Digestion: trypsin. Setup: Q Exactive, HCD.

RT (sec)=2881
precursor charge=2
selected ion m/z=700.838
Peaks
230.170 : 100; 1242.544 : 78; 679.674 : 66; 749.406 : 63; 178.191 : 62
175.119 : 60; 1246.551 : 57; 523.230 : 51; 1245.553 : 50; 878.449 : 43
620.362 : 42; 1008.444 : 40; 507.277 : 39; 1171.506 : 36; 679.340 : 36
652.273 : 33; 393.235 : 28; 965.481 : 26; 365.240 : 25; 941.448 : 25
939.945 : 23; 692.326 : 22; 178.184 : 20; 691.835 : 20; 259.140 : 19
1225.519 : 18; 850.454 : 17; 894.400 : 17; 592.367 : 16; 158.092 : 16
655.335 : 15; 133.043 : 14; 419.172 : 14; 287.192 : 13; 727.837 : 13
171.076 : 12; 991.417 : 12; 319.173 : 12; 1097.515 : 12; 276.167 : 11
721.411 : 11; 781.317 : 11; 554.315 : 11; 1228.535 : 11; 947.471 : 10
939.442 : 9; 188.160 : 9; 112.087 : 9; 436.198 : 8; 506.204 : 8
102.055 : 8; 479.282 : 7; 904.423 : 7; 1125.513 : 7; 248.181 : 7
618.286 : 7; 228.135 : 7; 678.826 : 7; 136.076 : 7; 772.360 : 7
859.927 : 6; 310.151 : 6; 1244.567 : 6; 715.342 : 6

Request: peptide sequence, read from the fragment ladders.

For the precursor at m/z 700.838 in charge state 2+, the neutral mass is 1399.661 Da.

y ladder, read from the C-terminal end, beginning with water plus a proton (19.018):
y1 175.119: +156.101 = R
y2 276.167: +101.048 = T
y3 436.198: +160.031 = C(+57.02)
y4 523.230: +87.032 = S
y5 652.273: +129.043 = E
y6 781.317: +129.044 = E
y7 894.400: +113.083 = L/I
y8 1008.444: +114.044 = N
Intact peptide (MH+) less the final y ion: 392.22 = Y with the terminal +229.16

The b-ion series, read from the N-terminus, with a start of 1.007 (one proton):
b1 393.235: +392.228 = Y with the terminal +229.16
b2 507.277: +114.042 = N
b3 620.362: +113.085 = L/I
b4 749.406: +129.044 = E
b5 878.449: +129.043 = E
b6 965.481: +87.032 = S
b7 1125.513: +160.032 = C(+57.02)
Subtracting water and the last b ion from MH+: 257.15 = a gap that fits R + T (order open)

Match = [TMT6plex]-YNLEESC[Carbamidomethyl]TR, mass (calc.) = 1399.660 Da. These steps cannot tell L from I.

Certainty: 99%
Labelled peaks:
102.055: immonium E
112.087: immonium R-NH3
133.043: immonium C(cam)
136.076: immonium Y
158.092: y1-NH3
175.119: y1
228.135: int(NL)
230.170: tag ion
259.140: y2-NH3
276.167: y2
365.240: a1
393.235: b1
419.172: y3-NH3
436.198: y3
479.282: a2
506.204: y4-NH3
507.277: b2
523.230: y4
592.367: a3
620.362: b3
652.273: y5
691.835: precursor-H2O++
692.326: precursor-NH3++
721.411: a4
749.406: b4
781.317: y6
850.454: a5
878.449: b5
894.400: y7
947.471: b6-H2O
965.481: b6
991.417: y8-NH3
1008.444: y8
1097.515: a7
1125.513: b7